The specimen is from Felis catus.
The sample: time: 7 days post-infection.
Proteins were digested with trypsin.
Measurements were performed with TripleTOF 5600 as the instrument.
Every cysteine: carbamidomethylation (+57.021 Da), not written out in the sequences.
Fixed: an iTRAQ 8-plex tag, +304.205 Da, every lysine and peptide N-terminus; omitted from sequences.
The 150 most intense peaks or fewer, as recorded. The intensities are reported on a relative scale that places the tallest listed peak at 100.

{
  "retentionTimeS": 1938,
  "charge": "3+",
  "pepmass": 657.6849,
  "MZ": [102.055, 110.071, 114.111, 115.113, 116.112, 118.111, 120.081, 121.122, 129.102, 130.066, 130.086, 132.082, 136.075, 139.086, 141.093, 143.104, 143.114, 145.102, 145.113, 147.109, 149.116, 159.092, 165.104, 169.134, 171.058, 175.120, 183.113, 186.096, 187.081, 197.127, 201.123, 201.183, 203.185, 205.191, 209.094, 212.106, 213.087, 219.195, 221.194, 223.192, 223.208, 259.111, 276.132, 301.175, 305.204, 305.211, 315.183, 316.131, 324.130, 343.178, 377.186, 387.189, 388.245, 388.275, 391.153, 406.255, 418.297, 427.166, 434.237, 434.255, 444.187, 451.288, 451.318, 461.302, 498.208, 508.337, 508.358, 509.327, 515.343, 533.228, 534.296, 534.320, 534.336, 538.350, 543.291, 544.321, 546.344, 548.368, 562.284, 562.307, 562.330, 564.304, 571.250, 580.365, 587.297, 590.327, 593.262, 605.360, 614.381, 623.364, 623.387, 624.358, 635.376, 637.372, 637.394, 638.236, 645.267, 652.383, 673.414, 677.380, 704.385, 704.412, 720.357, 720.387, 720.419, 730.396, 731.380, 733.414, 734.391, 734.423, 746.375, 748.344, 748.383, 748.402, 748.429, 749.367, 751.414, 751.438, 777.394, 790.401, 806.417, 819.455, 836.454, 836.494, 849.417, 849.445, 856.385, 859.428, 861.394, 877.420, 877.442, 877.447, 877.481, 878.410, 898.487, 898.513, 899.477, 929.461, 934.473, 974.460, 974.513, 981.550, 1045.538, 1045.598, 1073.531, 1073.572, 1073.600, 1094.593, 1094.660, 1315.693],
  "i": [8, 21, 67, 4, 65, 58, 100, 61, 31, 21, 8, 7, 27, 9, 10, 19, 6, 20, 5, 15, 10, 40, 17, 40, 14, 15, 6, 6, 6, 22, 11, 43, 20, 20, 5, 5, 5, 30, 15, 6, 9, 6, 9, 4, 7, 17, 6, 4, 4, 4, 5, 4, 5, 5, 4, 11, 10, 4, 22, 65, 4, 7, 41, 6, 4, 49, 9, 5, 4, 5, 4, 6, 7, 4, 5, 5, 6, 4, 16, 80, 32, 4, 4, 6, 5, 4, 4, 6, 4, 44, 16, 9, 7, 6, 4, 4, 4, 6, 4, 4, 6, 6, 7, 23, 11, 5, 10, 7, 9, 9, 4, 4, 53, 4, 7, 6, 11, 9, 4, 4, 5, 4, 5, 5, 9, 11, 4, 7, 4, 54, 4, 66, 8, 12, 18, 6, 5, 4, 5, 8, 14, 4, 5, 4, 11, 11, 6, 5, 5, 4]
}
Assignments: [(451.318, "y1 +K"), (508.337, "y2 +G"), (623.364, "y3 +D"), (751.414, "y4 +Q"), (898.487, "y5 +F"), (1094.593, "y7 +PV"), (434.255, "b1 +E"), (562.307, "b2 +Q"), (748.383, "b3 +W"), (877.447, "b4 +E"), (1073.572, "b6 +PV"), (605.360, "y3-H2O"), (733.414, "y4-H2O"), (734.391, "y4-NH3"), (731.380, "b3-NH3"), (859.428, "b4-H2O"), (406.255, "a1"), (534.320, "a2"), (720.387, "a3"), (444.187, "internal QWE"), (102.055, "immonium E"), (159.092, "immonium W"), (305.211, "whole tag"), (114.111, "reporter"), (115.113, "reporter"), (116.112, "reporter"), (118.111, "reporter"), (121.122, "reporter")]
Match: EQWEPVFQDGK (confident)
Modifications: only the fixed ones
Formula: C76[13C]14H135N21[15N]2O26
Monoisotopic mass: 1970.0359 Da
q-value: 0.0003
Residues the ladder does not order: P5-V6